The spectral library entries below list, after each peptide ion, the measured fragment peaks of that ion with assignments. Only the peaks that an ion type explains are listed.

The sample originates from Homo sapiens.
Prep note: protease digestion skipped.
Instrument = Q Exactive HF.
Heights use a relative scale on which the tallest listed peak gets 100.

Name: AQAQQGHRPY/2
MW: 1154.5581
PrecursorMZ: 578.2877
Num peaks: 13
110.072 13 imm H
183.076 15 b2-NH3
200.103 54 b2
271.140 14 b3
279.134 23 y2
315.166 10 y5^2
328.161 13 QAQ internal
435.236 13 y3
569.278 20 parent-H2O^2
629.315 57 y5
757.375 18 y6
885.433 20 y7
956.469 100 y8
Match probability: 99%

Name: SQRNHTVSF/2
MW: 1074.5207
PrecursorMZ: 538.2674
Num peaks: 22
84.045 4 imm Q-NH3
101.071 2 imm Q
110.072 12 imm H
120.081 10 imm F
166.087 15 y1
173.129 5 TV-CO internal
187.108 4 VS internal
201.124 6 TV internal
253.119 25 y2
435.226 2 y4-H2O
486.243 2 b4
595.306 13 a5
606.277 2 b5-NH3
623.302 34 b5
696.354 12 a6
706.338 76 b6-H2O
724.350 100 b6
795.421 22 a7
805.407 38 b7-H2O
823.418 43 b7
892.438 29 b8-H2O
910.449 25 b8
Match probability: 99%